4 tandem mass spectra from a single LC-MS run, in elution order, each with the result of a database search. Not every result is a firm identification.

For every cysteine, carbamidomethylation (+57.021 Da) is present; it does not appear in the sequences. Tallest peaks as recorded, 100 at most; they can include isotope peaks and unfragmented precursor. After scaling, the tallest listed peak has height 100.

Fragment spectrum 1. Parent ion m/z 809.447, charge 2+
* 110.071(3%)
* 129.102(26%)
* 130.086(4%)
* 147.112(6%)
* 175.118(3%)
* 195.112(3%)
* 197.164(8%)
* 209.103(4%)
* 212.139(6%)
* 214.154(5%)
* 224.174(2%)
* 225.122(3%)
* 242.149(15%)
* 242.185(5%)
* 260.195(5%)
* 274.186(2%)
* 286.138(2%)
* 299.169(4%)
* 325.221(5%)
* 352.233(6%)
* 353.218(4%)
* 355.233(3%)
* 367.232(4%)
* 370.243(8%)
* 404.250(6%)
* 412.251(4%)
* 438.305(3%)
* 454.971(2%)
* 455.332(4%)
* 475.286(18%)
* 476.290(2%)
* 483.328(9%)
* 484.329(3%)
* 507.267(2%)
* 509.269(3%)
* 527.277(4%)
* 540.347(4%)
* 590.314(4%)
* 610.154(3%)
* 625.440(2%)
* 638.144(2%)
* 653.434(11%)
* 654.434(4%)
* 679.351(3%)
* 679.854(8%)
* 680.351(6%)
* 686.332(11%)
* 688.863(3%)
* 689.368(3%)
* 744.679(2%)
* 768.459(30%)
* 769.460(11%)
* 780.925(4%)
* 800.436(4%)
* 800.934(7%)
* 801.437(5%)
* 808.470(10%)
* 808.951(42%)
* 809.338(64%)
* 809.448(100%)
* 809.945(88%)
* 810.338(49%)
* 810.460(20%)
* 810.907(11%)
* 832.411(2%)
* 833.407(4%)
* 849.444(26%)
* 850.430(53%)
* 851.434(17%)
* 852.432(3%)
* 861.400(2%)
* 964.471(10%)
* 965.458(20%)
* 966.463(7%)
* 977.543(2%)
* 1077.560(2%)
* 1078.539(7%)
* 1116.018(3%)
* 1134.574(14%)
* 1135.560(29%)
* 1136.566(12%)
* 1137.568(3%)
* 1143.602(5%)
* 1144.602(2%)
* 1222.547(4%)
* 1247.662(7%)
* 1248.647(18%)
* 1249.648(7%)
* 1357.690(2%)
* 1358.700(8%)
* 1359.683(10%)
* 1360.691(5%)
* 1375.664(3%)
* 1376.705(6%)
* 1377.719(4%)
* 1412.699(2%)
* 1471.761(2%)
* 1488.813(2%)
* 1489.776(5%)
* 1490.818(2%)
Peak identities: 147.112: y(1), 260.195: y(2), 404.250: y(4), 475.286: y(5), 590.314: y(6), 850.430: y(8), 965.458: y(9), 1078.539: y(10), 1135.560: y(11), 1248.647: y(12), 1376.705: y(13), 688.863: y(13)++, 1489.776: y(14), 242.185: b(2), 370.243: b(3), 483.328: b(4), 540.347: b(5), 653.434: b(6), 768.459: b(7), 1143.602: b(10), 1358.700: b(13), 679.854: b(13)++, 1471.761: b(14), 129.102: y(1)-H2O, 130.086: y(1)-NH3, 832.411: y(8)-H2O, 833.407: y(8)-NH3, 1359.683: y(13)-NH3, 224.174: b(2)-H2O, 352.233: b(3)-H2O, 353.218: b(3)-NH3, 455.332: a(4), 625.440: a(6), 800.436: parent-H2O++, 800.934: parent-NH3++, 809.448: parent++, 214.154: internal-IQ-CO, 242.149: internal-IQ, 286.138: internal-GID, 299.169: internal-QLG, 355.233: internal-IQL, 412.251: internal-IQLG, 476.290: y(5) M+1, 484.329: b(4) M+1, 654.434: b(6) M+1, 680.351: b(13)++ M+1, 689.368: y(13)++ M+1, 769.460: b(7) M+1, 801.437: parent-NH3++ M+1, 809.945: parent++ M+1, 851.434: y(8) M+1, 852.432: y(8) M+2, 966.463: y(9) M+1, 1136.566: y(11) M+1, 1137.568: y(11) M+2, 1144.602: b(10) M+1, 1249.648: y(12) M+1, 1360.691: y(13)-NH3 M+1, 1377.719: y(13) M+1
Peptide call: KIQLGIDPYN[Deamidated]AGSLK
Estimated probability: 99%
Other possibilities: none
Calculated monoisotopic mass: 1616.8774 Da
Bonds covered: 12 of 14

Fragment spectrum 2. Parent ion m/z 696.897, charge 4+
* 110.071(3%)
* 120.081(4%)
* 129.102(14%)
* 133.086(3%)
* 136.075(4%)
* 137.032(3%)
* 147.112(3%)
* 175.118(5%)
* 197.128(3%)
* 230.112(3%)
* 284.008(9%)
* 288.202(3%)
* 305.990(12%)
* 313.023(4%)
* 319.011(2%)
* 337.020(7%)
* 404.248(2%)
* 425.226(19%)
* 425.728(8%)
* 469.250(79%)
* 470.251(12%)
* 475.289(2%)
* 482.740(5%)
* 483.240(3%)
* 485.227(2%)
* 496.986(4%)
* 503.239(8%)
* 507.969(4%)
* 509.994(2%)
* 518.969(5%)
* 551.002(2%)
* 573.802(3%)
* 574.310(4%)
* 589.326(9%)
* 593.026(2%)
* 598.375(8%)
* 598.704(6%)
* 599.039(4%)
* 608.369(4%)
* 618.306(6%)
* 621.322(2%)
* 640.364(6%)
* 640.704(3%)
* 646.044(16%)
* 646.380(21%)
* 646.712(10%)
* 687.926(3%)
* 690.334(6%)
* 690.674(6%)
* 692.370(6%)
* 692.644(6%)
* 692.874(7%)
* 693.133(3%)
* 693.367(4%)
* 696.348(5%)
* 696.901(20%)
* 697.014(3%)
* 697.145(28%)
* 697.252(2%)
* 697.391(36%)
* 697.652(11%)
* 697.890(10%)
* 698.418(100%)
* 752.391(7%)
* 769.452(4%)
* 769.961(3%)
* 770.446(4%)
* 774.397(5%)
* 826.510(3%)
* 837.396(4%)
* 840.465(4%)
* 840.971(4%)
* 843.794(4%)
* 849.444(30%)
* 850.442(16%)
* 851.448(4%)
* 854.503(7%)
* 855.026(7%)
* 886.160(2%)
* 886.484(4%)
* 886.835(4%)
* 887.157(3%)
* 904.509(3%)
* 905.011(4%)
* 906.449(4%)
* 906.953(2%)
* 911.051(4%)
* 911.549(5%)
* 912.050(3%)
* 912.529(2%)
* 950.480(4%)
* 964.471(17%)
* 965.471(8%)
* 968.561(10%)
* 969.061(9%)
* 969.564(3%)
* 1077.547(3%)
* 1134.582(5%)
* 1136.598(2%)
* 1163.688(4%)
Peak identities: 147.112: y(1), 404.248: y(4), 475.289: y(5), 589.326: y(6), 752.391: y(7), 849.444: y(8), 425.226: y(8)++, 964.471: y(9), 482.740: y(9)++, 1077.547: y(10), 1134.582: y(11), 886.160: y(24)+++, 129.102: b(2)++, 770.446: b(7), 769.452: b(13)++, 551.002: b(14)+++, 854.503: b(15)++, 911.051: b(16)++, 968.561: b(17)++, 646.044: b(17)+++, 640.364: b(11)-NH3++, 692.644: parent-NH3++++, 136.075: imm. Y, 425.728: y(8)++ M+1, 483.240: y(9)++ M+1, 646.380: b(17)+++ M+1, 646.712: b(17)+++ M+2, 850.442: y(8) M+1, 851.448: y(8) M+2, 911.549: b(16)++ M+1, 912.050: b(16)++ M+2, 965.471: y(9) M+1, 969.061: b(17)++ M+1, 969.564: b(17)++ M+2
Peptide call: KKEIEAAIERKIQLGIDPYNAGSLK
Estimated probability: 99%
Other possibilities: none
Calculated monoisotopic mass: 2783.5545 Da
Bonds covered: 13 of 24

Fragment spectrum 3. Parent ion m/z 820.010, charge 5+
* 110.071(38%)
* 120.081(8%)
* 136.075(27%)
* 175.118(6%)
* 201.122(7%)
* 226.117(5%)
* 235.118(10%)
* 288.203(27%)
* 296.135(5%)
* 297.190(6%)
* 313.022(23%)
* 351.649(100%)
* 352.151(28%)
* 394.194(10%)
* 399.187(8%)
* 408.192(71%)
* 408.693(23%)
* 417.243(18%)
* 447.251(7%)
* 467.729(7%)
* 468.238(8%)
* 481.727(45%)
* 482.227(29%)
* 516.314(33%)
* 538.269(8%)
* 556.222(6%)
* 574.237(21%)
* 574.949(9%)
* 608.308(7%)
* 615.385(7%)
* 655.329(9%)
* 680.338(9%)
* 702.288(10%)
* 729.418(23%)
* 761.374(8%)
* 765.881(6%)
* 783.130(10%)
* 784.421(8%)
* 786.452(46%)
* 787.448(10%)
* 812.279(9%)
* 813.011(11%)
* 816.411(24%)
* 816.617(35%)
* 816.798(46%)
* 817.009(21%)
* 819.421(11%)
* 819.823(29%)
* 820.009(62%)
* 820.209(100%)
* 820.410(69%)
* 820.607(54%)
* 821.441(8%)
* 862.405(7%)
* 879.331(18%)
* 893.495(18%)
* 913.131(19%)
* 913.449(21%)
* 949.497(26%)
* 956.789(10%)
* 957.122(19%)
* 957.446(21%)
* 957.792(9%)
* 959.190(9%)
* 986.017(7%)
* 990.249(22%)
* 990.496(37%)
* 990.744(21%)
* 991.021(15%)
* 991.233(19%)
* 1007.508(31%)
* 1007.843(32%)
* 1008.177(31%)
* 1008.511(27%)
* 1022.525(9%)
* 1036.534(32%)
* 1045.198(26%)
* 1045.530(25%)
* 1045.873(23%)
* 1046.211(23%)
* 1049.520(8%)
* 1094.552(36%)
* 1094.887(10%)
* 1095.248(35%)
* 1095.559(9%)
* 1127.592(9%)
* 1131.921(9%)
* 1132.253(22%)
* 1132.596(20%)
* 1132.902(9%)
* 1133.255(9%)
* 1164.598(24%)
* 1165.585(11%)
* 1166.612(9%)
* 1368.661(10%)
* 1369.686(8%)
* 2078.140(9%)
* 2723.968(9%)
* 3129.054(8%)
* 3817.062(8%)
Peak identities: 175.118: y(1), 288.203: y(2), 417.243: y(3), 516.314: y(4), 615.385: y(5), 729.418: y(6), 786.452: y(7), 949.497: y(8), 1036.534: y(9), 1164.598: y(10), 1368.661: y(23)++, 1007.508: y(26)+++, 1045.198: y(27)+++, 1131.921: y(29)+++, 235.118: b(2), 574.237: b(5), 702.288: b(6), 351.649: b(6)++, 408.192: b(7)++, 481.727: b(8)++, 538.269: b(9)++, 680.338: b(12)++, 574.949: b(15)+++, 1049.520: b(27)+++, 556.222: b(5)-H2O, 399.187: b(7)-H2O++, 816.411: parent-NH3^5, 110.071: imm. H, 120.081: imm. F, 136.075: imm. Y, 352.151: b(6)++ M+1, 408.693: b(7)++ M+1, 482.227: b(8)++ M+1, 816.617: parent-NH3^5 M+1, 1007.843: y(26)+++ M+1, 1008.177: y(26)+++ M+2, 1008.511: y(26)+++ M+3, 1045.530: y(27)+++ M+1, 1045.873: y(27)+++ M+2, 1046.211: y(27)+++ M+3, 1132.253: y(29)+++ M+1, 1132.596: y(29)+++ M+2
Peptide call: HPDSHQLFIGNLPHEVDKSELKDFFQSYGNVVELR with an M+1 precursor
Estimated probability: 75%
Other possibilities: HPDSHQLFIGN[Deamidated]LPHEVDKSELKDFFQSYGNVVELR 10%

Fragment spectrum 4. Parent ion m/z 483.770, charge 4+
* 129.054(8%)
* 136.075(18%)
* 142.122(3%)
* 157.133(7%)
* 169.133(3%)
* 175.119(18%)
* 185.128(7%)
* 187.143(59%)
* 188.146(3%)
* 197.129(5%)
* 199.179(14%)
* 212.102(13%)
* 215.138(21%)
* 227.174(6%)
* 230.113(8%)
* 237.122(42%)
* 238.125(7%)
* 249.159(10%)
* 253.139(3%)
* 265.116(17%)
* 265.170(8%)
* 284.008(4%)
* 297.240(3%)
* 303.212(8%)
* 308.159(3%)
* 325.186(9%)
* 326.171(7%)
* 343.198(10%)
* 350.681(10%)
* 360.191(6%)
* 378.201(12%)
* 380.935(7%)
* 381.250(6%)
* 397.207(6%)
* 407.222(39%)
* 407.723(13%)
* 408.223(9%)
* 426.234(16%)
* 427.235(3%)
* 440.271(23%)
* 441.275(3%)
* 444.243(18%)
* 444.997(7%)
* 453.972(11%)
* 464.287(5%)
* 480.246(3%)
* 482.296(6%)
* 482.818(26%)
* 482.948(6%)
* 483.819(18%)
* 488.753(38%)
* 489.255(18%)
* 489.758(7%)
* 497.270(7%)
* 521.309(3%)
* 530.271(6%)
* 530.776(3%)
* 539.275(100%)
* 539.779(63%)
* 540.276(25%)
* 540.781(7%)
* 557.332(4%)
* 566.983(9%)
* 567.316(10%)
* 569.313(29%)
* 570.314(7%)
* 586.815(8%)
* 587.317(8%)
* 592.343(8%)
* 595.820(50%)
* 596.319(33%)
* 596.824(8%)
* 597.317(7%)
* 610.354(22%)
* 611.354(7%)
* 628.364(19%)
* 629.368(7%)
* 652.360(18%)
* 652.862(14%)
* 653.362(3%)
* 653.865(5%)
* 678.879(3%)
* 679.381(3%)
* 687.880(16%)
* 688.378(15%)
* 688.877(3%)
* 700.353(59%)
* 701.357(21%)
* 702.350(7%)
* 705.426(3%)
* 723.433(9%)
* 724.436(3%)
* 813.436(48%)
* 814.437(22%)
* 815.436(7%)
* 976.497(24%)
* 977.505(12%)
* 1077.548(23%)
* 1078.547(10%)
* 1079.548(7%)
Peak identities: 175.119: y(1), 303.212: y(2), 440.271: y(3), 569.313: y(4), 700.353: y(5), 350.681: y(5)++, 813.436: y(6), 407.222: y(6)++, 976.497: y(7), 488.753: y(7)++, 326.171: y(7)+++, 1077.548: y(8), 539.275: y(8)++, 595.820: y(9)++, 652.360: y(10)++, 687.880: y(11)++, 215.138: b(2), 343.198: b(3), 444.243: b(4), 557.332: b(5), 628.364: b(6), 530.271: y(8)-H2O++, 586.815: y(9)-H2O++, 678.879: y(11)-H2O++, 197.129: b(2)-H2O, 325.186: b(3)-H2O, 426.234: b(4)-H2O, 610.354: b(6)-H2O, 723.433: b(7)-H2O, 187.143: a(2), 157.133: internal-IA-CO, 185.128: internal-IA, 199.179: internal-LI-CO, 212.102: internal-QT-H2O, 227.174: internal-LI, 230.113: internal-QT, 237.122: internal-TY-CO, 265.116: internal-TY, 360.191: internal-ITY-H2O, 378.201: internal-ITY, 136.075: imm. Y, 188.146: a(2) M+1, 238.125: internal-TY-CO M+1, 407.723: y(6)++ M+1, 408.223: y(6)++ M+2, 427.235: b(4)-H2O M+1, 441.275: y(3) M+1, 489.255: y(7)++ M+1, 489.758: y(7)++ M+2, 530.776: y(8)-H2O++ M+1, 539.779: y(8)++ M+1, 540.276: y(8)++ M+2, 540.781: y(8)++ M+3, 570.314: y(4) M+1, 587.317: y(9)-H2O++ M+1, 596.319: y(9)++ M+1, 596.824: y(9)++ M+2, 611.354: b(6)-H2O M+1, 629.368: b(6) M+1, 652.862: y(10)++ M+1, 653.362: y(10)++ M+2, 679.381: y(11)-H2O++ M+1, 688.378: y(11)++ M+1, 688.877: y(11)++ M+2, 701.357: y(5) M+1, 724.436: b(7)-H2O M+1, 814.437: y(6) M+1, 815.436: y(6) M+2, 977.505: y(7) M+1, 1078.547: y(8) M+1, 1079.548: y(8) M+2
Peptide call: TIQTIALITYLMEHKR with an M+1 precursor
Estimated probability: 90%
Other possibilities: none
Calculated monoisotopic mass: 1930.0710 Da
Bonds covered: 14 of 15

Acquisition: Derived from Homo sapiens. Digested with trypsin. Frag. method: HCD.